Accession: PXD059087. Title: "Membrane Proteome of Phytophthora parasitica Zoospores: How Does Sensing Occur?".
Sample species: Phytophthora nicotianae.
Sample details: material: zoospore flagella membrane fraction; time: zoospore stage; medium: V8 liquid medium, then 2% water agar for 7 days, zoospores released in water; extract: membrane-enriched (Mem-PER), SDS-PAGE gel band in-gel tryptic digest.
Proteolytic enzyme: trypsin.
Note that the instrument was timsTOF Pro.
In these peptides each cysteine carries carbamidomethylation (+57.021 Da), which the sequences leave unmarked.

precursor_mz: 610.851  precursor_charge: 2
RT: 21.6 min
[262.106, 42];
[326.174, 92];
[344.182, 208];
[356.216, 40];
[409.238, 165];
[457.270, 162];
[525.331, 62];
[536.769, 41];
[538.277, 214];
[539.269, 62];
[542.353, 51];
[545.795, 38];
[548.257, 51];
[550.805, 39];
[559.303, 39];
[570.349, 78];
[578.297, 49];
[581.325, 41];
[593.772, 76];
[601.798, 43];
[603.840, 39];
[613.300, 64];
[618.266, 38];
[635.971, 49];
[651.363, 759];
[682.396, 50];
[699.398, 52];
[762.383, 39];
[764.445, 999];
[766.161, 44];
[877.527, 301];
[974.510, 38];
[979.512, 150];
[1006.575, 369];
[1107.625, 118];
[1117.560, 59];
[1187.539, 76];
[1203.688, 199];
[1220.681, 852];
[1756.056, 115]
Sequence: LTEIILEPHR
Match confidence: confident, 99%
Elemental formula: C55H93N15O16
Explained intensity: 58%
Backbone bonds with an ion: 7 of 9
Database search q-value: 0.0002
Protein: Reticulon-4-interacting protein 1 (AM587_10013034, W2K775)
Residues: 97-106
Organism: Phytophthora nicotianae
Measured neutral mass: 1219.687 Da
Order taken from the database: P8-R10
Annotation: 764.445: y6, 651.363: y5, 1006.575: y8, 877.527: y7, 538.277: y4, 344.182: b3, 409.238: y3, 457.270: b4, 1107.625: y9, 326.174: b3-H2O, 570.349: b5, 545.795: y9-NH3^2+